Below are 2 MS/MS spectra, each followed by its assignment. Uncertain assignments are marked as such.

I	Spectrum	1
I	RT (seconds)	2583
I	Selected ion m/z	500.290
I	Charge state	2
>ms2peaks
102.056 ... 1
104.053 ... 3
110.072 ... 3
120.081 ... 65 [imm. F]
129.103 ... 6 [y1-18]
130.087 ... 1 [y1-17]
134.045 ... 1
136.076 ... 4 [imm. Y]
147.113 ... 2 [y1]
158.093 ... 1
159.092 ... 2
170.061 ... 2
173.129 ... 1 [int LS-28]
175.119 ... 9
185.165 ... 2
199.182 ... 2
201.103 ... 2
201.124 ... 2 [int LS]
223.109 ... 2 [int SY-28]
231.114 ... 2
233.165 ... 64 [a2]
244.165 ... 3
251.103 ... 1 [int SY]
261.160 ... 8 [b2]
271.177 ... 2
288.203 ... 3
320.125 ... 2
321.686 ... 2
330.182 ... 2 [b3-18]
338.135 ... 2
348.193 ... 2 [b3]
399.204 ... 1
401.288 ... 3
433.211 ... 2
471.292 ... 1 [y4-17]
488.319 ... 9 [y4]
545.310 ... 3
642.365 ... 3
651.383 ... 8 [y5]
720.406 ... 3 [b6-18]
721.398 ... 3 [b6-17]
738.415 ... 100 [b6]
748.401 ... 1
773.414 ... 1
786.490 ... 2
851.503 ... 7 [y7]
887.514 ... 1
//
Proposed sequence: FLSYKVNK with an M+1 precursor, probability 60%; FLYSKVNK with an M+1 precursor, probability 15%
Neutral mass: 998.565 Da (M+1 peak)

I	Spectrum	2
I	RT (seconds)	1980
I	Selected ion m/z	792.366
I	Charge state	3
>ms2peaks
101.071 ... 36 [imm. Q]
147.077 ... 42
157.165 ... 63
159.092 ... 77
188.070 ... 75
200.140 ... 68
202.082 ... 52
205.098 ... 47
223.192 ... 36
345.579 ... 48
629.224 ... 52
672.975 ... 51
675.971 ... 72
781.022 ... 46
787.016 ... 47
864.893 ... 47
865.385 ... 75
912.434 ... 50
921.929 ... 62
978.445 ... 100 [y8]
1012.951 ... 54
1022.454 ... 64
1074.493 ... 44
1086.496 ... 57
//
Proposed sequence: GSAQEQSRDGSRHPTSHHEDR with an M+1 precursor, probability 40%
Neutral mass: 2374.076 Da (M+1 peak)

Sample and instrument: The sample was digested using trypsin. The measurements were made on Q Exactive HF.